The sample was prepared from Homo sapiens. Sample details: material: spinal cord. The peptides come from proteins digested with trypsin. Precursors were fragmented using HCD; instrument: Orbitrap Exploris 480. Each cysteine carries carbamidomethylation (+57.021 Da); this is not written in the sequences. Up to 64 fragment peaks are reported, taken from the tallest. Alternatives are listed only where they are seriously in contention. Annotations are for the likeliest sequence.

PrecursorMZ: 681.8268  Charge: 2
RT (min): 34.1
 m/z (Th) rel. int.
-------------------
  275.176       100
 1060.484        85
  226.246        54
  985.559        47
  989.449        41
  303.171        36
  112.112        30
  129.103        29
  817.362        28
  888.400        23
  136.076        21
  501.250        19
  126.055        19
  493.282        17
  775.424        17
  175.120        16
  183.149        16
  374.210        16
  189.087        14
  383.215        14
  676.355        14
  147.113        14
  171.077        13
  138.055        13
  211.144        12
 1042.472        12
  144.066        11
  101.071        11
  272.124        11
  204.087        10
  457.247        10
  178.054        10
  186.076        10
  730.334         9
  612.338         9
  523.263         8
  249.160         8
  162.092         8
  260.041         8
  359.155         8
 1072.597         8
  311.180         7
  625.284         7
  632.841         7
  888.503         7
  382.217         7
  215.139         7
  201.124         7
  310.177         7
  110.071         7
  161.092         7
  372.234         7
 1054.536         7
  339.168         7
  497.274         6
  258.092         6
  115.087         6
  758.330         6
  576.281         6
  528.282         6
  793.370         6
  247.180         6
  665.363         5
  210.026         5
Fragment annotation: y1 +R at 175.120, y3 +HA at 383.215, y6 +TMD at 730.334, y7 +S at 817.362, y8 +A at 888.400, y9 +T at 989.449, y10 +A at 1060.484, b2 +[Delta:H(2)C(2)]-YL at 303.171, b3 +A at 374.210, y10-H2O at 1042.472, b4-H2O at 457.247, b5-H2O at 528.282, a1 at 162.092, a2 at 275.176, int ST-CO at 161.092, int ST-H2O at 171.077, int ST at 189.087, imm H at 110.071, imm Y at 136.076
First choice: [Delta:H(2)C(2)]-YLATASTMDHAR
Est. probability: 75%
Measured neutral mass: 1361.639 Da